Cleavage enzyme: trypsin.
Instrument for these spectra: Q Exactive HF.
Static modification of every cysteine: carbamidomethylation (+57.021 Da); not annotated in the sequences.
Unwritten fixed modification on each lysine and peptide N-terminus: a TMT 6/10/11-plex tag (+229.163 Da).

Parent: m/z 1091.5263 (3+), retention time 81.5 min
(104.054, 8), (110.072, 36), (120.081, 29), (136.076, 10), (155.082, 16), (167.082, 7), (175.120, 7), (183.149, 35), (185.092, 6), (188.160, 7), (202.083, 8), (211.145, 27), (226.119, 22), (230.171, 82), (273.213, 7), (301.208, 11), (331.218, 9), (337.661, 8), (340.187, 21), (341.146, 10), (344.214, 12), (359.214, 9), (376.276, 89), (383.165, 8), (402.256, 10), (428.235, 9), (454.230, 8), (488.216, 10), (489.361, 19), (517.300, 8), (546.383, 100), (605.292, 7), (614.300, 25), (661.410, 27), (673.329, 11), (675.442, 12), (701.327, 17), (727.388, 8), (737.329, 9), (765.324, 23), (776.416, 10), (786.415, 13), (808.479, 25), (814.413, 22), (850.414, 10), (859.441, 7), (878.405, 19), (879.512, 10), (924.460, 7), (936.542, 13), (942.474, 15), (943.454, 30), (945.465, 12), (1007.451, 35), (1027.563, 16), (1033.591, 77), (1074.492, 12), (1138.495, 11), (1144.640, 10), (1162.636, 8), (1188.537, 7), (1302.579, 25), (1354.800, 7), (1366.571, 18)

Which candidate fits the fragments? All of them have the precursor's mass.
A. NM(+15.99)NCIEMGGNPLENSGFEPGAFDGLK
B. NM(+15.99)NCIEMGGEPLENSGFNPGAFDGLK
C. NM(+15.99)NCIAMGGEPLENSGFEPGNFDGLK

(A)

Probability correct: 0.99
Fragment assignments:
546.383  y3
376.276  y1
230.171  cleaved tag
1033.591  y8
1007.451  b6
183.149  internal-PL-CO
943.454  b6-CH4SO
120.081  imm F
661.410  y4
211.145  internal-PL
1302.579  b10-CH4SO
808.479  y5
765.324  b4
814.413  b5-CH4SO
226.119  internal-PGA
340.187  internal-PLE
878.405  b5
489.361  y2
1366.571  b10
701.327  b4-CH4SO
155.082  internal-PG
936.542  y7
1074.492  b7-CH4SO
344.214  b1
1138.495  b7
488.216  internal-PGAFD
850.414  a5
879.512  y6
737.329  a4
202.083  internal-NS
1162.636  y9
517.300  y8^2
104.054  imm M
454.230  internal-NPLE
727.388  y12^2
1188.537  b9-CH4SO
605.292  b3